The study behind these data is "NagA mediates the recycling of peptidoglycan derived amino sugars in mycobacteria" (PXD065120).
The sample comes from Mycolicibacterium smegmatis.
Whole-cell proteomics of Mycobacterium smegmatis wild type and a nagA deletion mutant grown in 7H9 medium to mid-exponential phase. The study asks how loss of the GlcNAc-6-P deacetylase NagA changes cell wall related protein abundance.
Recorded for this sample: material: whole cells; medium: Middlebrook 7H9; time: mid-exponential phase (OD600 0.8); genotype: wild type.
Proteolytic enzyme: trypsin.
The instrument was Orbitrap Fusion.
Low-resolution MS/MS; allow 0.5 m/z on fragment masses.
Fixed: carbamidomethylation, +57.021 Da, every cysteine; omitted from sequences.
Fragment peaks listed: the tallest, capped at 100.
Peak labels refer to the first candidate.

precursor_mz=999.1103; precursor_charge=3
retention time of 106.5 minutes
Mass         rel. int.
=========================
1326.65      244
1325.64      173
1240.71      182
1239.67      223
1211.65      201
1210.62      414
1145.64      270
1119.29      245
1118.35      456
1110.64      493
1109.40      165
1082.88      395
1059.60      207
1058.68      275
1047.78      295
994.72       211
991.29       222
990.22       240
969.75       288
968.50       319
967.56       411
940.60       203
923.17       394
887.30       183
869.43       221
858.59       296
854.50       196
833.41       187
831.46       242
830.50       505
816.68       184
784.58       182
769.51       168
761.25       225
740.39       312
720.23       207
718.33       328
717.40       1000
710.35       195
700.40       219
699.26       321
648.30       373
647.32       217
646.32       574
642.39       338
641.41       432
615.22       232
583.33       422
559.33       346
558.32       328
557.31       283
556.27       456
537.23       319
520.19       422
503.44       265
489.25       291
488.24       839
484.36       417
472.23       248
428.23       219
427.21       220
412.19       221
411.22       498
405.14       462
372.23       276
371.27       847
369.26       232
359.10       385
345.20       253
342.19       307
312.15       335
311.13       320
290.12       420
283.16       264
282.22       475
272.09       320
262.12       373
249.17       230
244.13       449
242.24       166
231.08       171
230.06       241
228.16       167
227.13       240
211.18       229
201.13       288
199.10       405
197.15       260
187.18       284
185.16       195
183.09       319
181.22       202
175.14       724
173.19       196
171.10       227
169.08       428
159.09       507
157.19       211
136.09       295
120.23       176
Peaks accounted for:
120.23  immonium F
157.19  y1-H2O
159.09  immonium W
175.14  y1
262.12  a2
272.09  b2-H2O
290.12  b2
405.14  b3
484.36  y9++
488.24  y4
489.25  y4 isotope
520.19  b4
559.33  y5
646.32  y6
647.32  y6 isotope
648.30  b5
699.26  y13++
717.40  y7
718.33  y7 isotope
761.25  b6
830.50  y8
831.46  y8 isotope
858.59  y16++
923.17  y17++
967.56  y9
968.50  y9 isotope
1082.88  y20++
1118.35  y21++
1210.62  y11
1211.65  y11 isotope
1325.64  y12
Ranking:
  CEDDQLAATFETAFADGWHLASAPSER, probability 0.99
Modified residues: only the fixed ones
Formula: C129H187N35O46S
Backbone bonds with an ion: 18 of 26
Protein: Exodeoxyribonuclease III Xth (MSMEI_1617, I7G647)
Protein positions: 50-76
Protein's organism: Mycolicibacterium smegmatis
Order not shown by the fragments: C1-E2, A8-F10, T12-F14, G17-W18, P24-E26